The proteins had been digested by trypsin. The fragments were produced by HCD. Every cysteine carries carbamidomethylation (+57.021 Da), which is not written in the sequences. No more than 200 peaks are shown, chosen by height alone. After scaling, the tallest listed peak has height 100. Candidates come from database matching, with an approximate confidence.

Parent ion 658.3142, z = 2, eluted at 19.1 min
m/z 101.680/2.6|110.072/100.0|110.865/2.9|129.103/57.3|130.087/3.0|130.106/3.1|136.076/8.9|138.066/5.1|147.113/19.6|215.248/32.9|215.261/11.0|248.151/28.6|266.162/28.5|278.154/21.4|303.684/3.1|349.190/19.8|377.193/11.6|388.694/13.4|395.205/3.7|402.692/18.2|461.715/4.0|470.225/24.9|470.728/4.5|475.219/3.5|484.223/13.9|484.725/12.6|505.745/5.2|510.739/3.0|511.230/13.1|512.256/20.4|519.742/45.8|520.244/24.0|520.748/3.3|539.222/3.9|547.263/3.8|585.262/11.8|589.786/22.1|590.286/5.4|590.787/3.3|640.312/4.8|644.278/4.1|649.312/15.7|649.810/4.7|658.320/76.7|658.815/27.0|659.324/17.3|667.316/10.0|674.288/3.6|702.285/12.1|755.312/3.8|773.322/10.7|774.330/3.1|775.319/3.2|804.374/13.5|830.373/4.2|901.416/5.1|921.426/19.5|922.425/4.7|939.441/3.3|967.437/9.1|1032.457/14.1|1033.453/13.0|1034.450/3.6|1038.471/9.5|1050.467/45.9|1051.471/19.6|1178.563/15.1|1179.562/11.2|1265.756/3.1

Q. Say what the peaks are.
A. 110.07 imm H | 129.10 y1-H2O | 130.09 y1-NH3 | 130.11 y1-H2O M+1 | 136.08 imm Y | 147.11 y1 | 248.15 b2-H2O | 266.16 b2 | 278.15 y2 | 349.19 y3 | 377.19 b3-H2O | 395.21 b3 | 402.69 b7 2+ | 475.22 b8-H2O 2+ | 484.22 b8 2+ | 484.73 b8 2+ M+1 | 510.74 b9-H2O 2+ | 511.23 b9-NH3 2+ | 512.26 y4 | 519.74 b9 2+ | 520.24 b9 2+ M+1 | 520.75 b9 2+ M+2 | 585.26 b10 2+ | 589.79 y10 2+ | 590.29 y10 2+ M+1 | 590.79 y10 2+ M+2 | 649.31 y5 | 667.32 b6 | 804.37 b7 | 921.43 y8 | 922.43 y8 M+1 | 939.44 a8 | 967.44 b8 | 1032.46 y9-H2O | 1033.45 y9-H2O M+1 | 1034.45 y9-H2O M+2 | 1038.47 b9 | 1050.47 y9 | 1051.47 y9 M+1 | 1178.56 y10 | 1179.56 y10 M+1

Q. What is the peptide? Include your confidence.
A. HKETGNHYAMK
How sure: 0.99

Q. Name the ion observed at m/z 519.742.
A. Peak at m/z 519.742, assigned b9 2+: the first 9 residues (HKETGNHYA), charge 2+.